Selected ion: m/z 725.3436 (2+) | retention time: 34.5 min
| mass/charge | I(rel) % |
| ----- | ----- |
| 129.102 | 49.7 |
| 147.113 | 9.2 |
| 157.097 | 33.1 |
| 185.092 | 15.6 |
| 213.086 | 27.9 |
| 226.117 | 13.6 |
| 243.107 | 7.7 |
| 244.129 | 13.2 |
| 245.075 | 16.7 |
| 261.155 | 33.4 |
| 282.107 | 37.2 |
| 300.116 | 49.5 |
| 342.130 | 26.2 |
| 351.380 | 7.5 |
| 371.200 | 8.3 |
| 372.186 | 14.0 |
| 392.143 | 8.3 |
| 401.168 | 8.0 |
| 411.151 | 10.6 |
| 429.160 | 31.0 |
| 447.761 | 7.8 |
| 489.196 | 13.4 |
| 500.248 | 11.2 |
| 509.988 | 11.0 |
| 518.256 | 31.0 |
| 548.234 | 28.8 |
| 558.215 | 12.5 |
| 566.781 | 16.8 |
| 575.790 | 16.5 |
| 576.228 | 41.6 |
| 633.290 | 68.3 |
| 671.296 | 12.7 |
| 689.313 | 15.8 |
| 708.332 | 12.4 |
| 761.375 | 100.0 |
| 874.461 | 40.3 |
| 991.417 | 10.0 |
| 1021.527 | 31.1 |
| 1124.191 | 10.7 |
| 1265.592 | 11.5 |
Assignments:
ion	m/z
y1-H2O+	129.102
y1+	147.113
a2+	157.097
b2+	185.092
internal PD	213.086
internal QN	243.107
y2-NH3+	244.129
internal DE	245.075
y2+	261.155
b3-H2O+	282.107
b3+	300.116
internal PDE	342.130
y3-H2O+	371.200
y3-NH3+	372.186
internal DEF	392.143
a4+	401.168
b4-H2O+	411.151
b4+	429.160
internal PDEF	489.196
y4-H2O+	500.248
y4+	518.256
a5+	548.234
b5-H2O+	558.215
y9-H2O++	566.781
y9++	575.790
b5+	576.228
b6-H2O+	671.296
b6+	689.313
y6+	761.375
y7+	874.461
y8+	1021.527
y10+	1265.592
Proposed peptides: {"SPDEFIKDEQNK": "confident, 99%"}
Mods: none
Calculated mass: 1448.6783 Da
Precursor mass error: -3.9 ppm
Share of listed intensity explained: 85%
Organism: Homo sapiens
Precursor neutral mass: 1448.673 Da
Stretches of unproven order: S1-P2, K7-D8, E9-Q10

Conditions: Taxon: Homo sapiens. Fragmentation method: HCD.